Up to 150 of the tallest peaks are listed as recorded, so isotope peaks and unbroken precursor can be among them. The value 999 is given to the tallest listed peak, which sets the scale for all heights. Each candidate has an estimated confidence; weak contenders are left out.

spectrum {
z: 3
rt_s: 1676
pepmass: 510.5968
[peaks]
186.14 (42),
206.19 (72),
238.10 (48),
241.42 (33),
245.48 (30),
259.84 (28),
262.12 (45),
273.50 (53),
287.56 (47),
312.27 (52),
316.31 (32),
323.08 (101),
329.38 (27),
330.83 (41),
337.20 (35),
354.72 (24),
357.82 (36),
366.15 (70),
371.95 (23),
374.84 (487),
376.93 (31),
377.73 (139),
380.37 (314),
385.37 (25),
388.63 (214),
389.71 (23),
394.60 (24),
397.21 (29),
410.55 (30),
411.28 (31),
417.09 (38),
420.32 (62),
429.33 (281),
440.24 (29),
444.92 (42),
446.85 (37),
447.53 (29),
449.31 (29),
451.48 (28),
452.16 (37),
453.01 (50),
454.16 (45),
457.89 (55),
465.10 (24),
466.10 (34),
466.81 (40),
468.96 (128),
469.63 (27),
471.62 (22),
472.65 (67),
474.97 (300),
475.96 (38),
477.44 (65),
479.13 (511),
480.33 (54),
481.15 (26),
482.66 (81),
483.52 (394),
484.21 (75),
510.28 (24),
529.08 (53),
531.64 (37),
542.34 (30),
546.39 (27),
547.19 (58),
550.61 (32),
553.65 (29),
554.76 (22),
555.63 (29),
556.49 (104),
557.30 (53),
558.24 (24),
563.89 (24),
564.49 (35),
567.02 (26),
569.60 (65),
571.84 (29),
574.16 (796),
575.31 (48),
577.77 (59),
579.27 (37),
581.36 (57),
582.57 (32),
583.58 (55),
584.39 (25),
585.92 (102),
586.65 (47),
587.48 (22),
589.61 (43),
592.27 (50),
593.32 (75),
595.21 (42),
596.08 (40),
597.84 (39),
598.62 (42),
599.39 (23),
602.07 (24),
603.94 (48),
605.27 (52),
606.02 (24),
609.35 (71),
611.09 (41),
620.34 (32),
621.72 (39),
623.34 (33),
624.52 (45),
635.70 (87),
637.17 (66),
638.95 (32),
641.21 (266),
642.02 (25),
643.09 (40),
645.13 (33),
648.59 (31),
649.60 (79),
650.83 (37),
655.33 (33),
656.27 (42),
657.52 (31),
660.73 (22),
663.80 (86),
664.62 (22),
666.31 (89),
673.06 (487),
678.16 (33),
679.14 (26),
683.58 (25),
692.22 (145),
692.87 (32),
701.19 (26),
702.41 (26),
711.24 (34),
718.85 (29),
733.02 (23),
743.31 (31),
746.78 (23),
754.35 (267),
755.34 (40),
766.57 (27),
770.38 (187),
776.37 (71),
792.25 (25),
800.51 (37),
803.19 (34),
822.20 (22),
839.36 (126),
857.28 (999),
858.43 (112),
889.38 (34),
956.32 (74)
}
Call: (cam)-KAAM(ox)VVSEEDHLK
Assignment confidence: strong
Not ruled out: K(cam)AAM(ox)VVSEEDHLK - very weak
Too few site-determining ions to place the modification firmly.
Modified residues: carbamidomethylation on the N-terminus and oxidation on M4
Molecular formula: C64H108N18O23S
Calculated mass: 1528.7555 Da
Matched intensity: 43%
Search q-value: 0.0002
Protein match: Ryanodine receptor 2 (Ryr2, E9Q401)
Species: Mus musculus
Observed mass: 1528.769 Da
Order taken from the database: K1-M4, E9-D10
Peak assignments (top candidate): b7^2 380.37; y3 397.21; y7^2 429.33; b4 474.97; b4 M+1 475.96; y8^2 479.13; b5 574.16; b5 M+1 575.31; b11^2 635.70; y5 641.21; y5 M+1 642.02; y12-H2O^2 663.80; y12^2 or b6 673.06; b12^2 692.22; y6 770.38; y7-H2O 839.36; y7 857.28; y7 M+1 858.43; b8 889.38; y8 956.32

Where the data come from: The analysed material came from Mus musculus. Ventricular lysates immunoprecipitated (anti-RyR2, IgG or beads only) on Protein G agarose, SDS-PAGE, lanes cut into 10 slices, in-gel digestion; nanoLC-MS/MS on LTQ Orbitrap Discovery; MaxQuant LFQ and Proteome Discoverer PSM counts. Cleavage enzyme: trypsin. Note that the data were acquired on LTQ Orbitrap Discovery with CID fragmentation. Fragment tolerance: 0.5 m/z.